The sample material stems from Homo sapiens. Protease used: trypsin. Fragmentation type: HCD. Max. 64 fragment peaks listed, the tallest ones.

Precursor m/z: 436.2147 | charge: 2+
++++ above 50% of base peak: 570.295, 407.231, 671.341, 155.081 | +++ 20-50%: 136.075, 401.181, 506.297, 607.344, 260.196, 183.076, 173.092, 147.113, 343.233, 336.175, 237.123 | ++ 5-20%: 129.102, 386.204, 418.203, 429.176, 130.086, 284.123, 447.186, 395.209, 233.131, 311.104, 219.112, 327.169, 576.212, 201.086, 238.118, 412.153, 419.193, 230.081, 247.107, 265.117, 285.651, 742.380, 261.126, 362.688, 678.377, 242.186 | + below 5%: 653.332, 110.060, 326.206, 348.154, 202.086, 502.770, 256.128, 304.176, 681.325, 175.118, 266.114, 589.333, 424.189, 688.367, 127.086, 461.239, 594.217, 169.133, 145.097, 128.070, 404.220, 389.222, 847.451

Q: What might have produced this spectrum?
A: EATYM[Oxidation]LK, probability 99%

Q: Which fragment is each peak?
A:
129.102	y1-H2O
130.086	y1-NH3
136.075	imm Y
147.113	y1
173.092	a2
183.076	b2-H2O
201.086	b2
233.131	int M[Oxidation]L-CO
237.123	int TY-CO
242.186	y2-H2O
247.107	int TY-H2O
260.196	y2
261.126	int M[Oxidation]L
265.117	int TY
284.123	b3-H2O
285.651	y4²⁺
304.176	y5-CH4SO²⁺
311.104	int YM[Oxidation]
327.169	y5-H2O²⁺
336.175	y5²⁺
343.233	y3-CH4SO
362.688	y6-H2O²⁺
389.222	y3-H2O
407.231	y3
412.153	int TYM[Oxidation]
424.189	int YM[Oxidation]L
447.186	b4-H2O
506.297	y4-CH4SO
570.295	y4
594.217	b5-H2O
607.344	y5-CH4SO
653.332	y5-H2O
671.341	y5
678.377	y6-CH4SO
742.380	y6

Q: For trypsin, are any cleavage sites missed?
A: Count: 0.

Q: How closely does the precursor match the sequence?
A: The computed m/z is 436.2151; the error is therefore -1.0 ppm.

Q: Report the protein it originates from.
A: Ephexin-1 (NGEF, Q8N5V2), residues 576 to 582.